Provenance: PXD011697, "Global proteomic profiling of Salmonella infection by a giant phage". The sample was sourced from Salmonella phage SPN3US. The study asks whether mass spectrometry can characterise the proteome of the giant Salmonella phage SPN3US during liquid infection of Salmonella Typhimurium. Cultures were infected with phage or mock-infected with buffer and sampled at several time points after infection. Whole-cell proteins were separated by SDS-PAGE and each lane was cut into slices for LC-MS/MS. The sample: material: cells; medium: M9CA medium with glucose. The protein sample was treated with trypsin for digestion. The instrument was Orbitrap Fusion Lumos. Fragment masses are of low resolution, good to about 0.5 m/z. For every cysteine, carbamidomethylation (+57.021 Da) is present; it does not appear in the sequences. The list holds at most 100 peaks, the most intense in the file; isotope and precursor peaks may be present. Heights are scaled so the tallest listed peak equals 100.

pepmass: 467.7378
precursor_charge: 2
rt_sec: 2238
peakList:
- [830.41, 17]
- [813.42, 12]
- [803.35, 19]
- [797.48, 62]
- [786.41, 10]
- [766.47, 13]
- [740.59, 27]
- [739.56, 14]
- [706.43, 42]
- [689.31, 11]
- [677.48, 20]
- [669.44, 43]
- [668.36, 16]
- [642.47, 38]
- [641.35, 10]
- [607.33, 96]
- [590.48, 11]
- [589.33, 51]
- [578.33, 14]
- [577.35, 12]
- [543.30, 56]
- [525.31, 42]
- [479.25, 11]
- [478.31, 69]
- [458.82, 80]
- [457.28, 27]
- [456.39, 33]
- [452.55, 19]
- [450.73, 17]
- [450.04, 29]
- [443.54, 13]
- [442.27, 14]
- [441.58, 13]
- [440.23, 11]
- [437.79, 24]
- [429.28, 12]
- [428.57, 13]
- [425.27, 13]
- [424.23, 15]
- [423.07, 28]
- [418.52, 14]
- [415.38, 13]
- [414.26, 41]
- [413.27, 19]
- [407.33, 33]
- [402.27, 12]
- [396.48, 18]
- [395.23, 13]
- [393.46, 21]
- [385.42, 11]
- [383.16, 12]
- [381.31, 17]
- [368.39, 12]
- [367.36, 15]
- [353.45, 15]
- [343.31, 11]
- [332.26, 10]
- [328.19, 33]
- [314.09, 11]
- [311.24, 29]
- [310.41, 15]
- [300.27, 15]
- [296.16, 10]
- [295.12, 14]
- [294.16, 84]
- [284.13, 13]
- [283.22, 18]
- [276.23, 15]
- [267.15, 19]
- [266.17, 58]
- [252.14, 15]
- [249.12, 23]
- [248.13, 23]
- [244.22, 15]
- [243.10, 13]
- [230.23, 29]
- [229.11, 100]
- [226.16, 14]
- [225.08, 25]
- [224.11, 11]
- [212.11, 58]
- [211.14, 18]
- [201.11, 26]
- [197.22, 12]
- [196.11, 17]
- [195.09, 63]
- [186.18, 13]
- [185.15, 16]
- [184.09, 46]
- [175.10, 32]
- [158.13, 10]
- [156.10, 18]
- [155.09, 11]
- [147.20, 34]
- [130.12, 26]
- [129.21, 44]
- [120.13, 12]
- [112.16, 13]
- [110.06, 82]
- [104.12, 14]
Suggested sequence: NNVEALM[Oxidation]K (confidence 99%)
Calculated monoisotopic mass: 933.4590 Da
Bonds covered: 6 of 7
Measured neutral mass: 933.461 Da
Order not fixed by the main ion series: none
Peak labels: y1+ at 147.20, y2+ at 294.16, y3+ at 407.33, y4+ at 478.31, y5+ at 607.33, y6+ at 706.43, b2+ at 229.11, b3+ at 328.19, b6+ at 641.35, y1-H2O+ at 129.21, b2-H2O+ at 211.14, b2-NH3+ at 212.11, b3-NH3+ at 311.24, b4-NH3+ at 440.23, a2+ at 201.11, a3+ at 300.27, p-H2O++ at 458.82, y4+ M+1 at 479.25